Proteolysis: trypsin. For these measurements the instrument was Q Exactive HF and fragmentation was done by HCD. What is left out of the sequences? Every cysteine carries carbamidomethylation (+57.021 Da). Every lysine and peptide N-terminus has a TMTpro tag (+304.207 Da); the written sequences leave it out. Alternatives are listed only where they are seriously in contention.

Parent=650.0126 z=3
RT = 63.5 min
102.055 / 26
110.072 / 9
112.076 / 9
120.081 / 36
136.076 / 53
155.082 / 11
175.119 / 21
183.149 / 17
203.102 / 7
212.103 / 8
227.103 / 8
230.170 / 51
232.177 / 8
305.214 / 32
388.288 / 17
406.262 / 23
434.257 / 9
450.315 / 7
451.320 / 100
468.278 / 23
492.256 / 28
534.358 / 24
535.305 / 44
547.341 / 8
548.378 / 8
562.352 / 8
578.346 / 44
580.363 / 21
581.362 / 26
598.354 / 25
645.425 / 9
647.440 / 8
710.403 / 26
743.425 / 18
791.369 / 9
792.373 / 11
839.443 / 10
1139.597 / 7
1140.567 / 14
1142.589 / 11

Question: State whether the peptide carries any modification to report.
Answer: Yes - oxidation on M10.

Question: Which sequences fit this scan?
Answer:
  YLEEEDGPLM[Oxidation]K	high, 99%

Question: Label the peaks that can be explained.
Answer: [(451.320, "y1"), (136.076, "Y immonium"), (305.214, "tag ion"), (102.055, "E immonium"), (710.403, "b3"), (581.362, "b2"), (598.354, "y2"), (534.358, "y2-CH4SO"), (468.278, "b1"), (839.443, "b4"), (647.440, "y3-CH4SO")]

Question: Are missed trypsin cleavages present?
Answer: Zero missed sites.